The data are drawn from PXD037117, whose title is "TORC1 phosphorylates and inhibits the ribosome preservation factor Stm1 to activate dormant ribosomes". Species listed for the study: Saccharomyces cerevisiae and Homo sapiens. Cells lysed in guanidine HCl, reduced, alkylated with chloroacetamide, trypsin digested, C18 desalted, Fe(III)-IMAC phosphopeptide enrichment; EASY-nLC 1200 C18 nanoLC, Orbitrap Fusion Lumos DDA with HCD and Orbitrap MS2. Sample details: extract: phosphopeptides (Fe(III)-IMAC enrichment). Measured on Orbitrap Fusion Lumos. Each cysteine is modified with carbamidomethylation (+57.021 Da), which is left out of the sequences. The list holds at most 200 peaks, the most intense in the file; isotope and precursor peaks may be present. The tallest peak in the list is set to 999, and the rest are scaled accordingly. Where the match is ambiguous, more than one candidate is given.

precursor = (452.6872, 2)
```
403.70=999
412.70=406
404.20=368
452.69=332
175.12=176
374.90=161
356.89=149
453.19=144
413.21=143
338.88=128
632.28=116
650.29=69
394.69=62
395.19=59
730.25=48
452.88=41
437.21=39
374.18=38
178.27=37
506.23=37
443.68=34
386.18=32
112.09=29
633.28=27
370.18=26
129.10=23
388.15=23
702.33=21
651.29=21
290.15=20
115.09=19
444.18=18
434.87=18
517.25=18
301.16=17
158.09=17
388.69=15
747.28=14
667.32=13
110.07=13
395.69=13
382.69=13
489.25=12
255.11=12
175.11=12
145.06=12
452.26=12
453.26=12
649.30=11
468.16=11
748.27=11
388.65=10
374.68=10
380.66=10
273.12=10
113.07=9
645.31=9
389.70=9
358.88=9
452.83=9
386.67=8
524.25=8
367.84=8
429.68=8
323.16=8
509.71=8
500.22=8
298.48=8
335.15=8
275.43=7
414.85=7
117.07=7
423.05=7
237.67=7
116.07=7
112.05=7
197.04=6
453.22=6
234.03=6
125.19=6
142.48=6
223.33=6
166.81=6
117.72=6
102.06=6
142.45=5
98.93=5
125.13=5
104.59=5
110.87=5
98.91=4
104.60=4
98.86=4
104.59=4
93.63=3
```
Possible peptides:
#1 SGRS[Phospho]FDR 0.98
Error: -0.2 ppm
Backbone bonds with an ion: 5 of 6
Precursor neutral mass: 903.360 Da
Ions assigned: immonium R-NH3 112.09 | a2 117.07 | b2 145.06 | y1-NH3 158.09 | y1 175.12 | y2-NH3 273.12 | y2 290.15 | b3 301.16 | b4-H3PO4 370.18 | y5²⁺ 380.66 | precursor-H3PO4²⁺ 403.70 | precursor-H3PO4²⁺ 13C 404.20 | y3 437.21 | precursor-H2O²⁺ 443.68 | precursor-H2O²⁺ 13C 444.18 | precursor²⁺ 452.69 | precursor²⁺ 13C 453.19 | b4 468.16 | y4-H3PO4 506.23 | b5-H3PO4 517.25 | b6-H3PO4 632.28 | b6-H3PO4 13C 633.28 | b6 730.25